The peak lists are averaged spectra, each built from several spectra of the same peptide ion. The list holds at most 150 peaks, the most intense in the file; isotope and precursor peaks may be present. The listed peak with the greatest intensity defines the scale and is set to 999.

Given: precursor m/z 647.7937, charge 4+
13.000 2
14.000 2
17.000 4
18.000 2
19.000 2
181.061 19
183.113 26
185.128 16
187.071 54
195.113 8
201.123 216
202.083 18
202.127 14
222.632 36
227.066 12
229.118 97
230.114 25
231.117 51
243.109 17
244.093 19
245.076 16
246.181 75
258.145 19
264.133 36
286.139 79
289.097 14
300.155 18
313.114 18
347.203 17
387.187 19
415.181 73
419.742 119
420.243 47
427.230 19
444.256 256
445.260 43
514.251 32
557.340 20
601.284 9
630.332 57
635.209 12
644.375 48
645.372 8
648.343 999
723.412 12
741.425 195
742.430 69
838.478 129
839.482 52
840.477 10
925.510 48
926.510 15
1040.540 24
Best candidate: DLGEVSGDSC[Carbamidomethyl]QASNQDSPPSIPTAR
Posterior probability: 99%
Modifications: carbamidomethylation on C10
Monoisotopic mass: 2587.1456 Da
Intensity explained: 58%
Protein match: Outer membrane lipoprotein RcsF (rcsF, P69411)
Organism: Escherichia coli
Order not fixed by the main ion series: D1-L2, G7-Q15, T23-R25
Annotation: 187.071 (internal-GE) | 195.113 (internal-PP) | 201.123 (a2) | 202.083 (internal-SN) | 202.127 (a2 13C) | 222.632 (y4^2) | 229.118 (b2) | 243.109 (internal-NQ) | 244.093 (internal-QD) | 258.145 (a3) | 286.139 (b3) | 289.097 (internal-C[Carbamidomethyl]Q) | 300.155 (internal-LGE) | 347.203 (y3) | 387.187 (a4) | 415.181 (b4) | 419.742 (y8^2) | 420.243 (y8^2 13C) | 427.230 (y4-NH3) | 444.256 (y4) | 445.260 (y4 13C) | 514.251 (b5) | 557.340 (y5) | 601.284 (b6) | 644.375 (y6) | 645.372 (y6 13C) | 723.412 (y7-H2O) | 741.425 (y7) | 742.430 (y7 13C) | 838.478 (y8) | 839.482 (y8 13C) | 840.477 (y8 13C2) | 925.510 (y9) | 926.510 (y9 13C) | 1040.540 (y10)

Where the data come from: Source organism: Escherichia coli. Fragmentation type: HCD.